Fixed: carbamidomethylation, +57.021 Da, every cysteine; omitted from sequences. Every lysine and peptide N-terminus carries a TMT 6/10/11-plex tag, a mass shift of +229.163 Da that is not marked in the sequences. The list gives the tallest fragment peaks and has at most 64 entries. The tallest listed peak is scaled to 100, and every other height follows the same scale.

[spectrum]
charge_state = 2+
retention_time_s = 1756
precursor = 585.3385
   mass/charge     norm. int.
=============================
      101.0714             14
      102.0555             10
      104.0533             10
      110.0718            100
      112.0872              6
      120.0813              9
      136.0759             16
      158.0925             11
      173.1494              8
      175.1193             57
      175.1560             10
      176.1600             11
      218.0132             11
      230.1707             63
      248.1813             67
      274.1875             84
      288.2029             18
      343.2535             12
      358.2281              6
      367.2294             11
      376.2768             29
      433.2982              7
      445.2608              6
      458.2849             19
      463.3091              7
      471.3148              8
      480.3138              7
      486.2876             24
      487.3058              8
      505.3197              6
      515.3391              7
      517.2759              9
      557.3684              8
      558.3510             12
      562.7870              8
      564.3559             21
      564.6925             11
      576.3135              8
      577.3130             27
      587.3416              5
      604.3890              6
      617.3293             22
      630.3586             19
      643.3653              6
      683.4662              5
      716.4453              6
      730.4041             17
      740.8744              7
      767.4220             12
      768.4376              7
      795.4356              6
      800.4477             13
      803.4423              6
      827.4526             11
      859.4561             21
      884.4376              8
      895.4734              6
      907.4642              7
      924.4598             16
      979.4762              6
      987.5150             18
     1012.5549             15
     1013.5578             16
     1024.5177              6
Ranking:
1) HIWESLR: 99%
Formula: C51[13C]4H85N14[15N]O13
Precursor mass error: +5.9 ppm
Cleavages seen: 5 of 6
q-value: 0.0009
Precursor neutral mass: 1168.662 Da
Peak labels:
m/z 175.12: y1 +R
m/z 288.20: y2 +L
m/z 803.44: y6
m/z 367.23: b1 +H
m/z 480.31: b2 +I
m/z 795.44: b4 +WE
m/z 158.09: y1-NH3
m/z 102.06: immonium E
m/z 110.07: immonium H
m/z 112.09: immonium R-NH3
m/z 230.17: whole tag

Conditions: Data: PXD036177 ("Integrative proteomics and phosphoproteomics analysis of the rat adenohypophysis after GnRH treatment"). The biological material was derived from Rattus norvegicus. The sample: material: adenohypophysis; multiplexed conditions: negative control and GnRH (gonadorelin) treated. Protein digestion was performed with trypsin. Measured on Q Exactive HF (HCD).